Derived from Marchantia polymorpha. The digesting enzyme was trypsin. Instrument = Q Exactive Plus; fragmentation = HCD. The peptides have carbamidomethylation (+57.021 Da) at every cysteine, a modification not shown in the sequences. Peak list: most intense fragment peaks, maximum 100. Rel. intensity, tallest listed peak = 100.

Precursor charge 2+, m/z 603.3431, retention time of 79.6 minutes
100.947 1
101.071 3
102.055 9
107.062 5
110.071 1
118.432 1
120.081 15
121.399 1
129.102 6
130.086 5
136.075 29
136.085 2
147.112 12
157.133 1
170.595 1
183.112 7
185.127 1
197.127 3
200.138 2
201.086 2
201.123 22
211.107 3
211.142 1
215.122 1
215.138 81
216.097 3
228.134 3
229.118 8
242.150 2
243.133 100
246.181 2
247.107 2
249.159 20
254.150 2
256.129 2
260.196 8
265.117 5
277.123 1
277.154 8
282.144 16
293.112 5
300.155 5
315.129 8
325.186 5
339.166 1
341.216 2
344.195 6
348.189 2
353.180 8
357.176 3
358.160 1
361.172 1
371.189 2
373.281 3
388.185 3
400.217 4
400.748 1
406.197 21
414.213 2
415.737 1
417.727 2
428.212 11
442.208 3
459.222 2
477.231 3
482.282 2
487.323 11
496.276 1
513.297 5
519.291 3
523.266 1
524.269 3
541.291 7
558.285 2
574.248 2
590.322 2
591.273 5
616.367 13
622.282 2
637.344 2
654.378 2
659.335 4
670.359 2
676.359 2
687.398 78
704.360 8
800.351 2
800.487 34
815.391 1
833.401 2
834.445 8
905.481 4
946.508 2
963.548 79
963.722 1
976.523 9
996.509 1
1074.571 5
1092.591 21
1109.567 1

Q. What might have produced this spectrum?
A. IEYLAENILK (prob. 0.99)

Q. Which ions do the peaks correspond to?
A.
243.133: b2
215.138: a2
963.548: y8
687.398: y6
800.487: y7
136.075: imm Y
1092.591: y9
406.197: b3
249.159: internal-YL-CO
616.367: y5
147.112: y1
487.323: y4
428.212: internal-LAEN
102.055: imm E
277.154: internal-YL
260.196: y2
315.129: internal-AEN
129.102: y1-H2O
130.086: y1-NH3
1074.571: y9-H2O
265.117: internal-EY-CO
293.112: internal-EY
373.281: y3
477.231: internal-EYLA
388.185: b3-H2O
357.176: internal-ENI
228.134: internal-NI
201.086: internal-AE
200.138: internal-NI-CO
833.401: b7
348.189: internal-YLA
590.322: b5
341.216: internal-NIL
482.282: y8++
185.127: internal-LA
339.166: internal-ENI-H2O
400.748: y7++
815.391: b7-H2O
157.133: internal-LA-CO
Likely also present: EVAAFPASWVK/2 at m/z 602.82, with b2 229.118, y2 246.181, b3 300.155, b4 371.189, y4 519.291, y7 834.445, y8 905.481, y9 976.523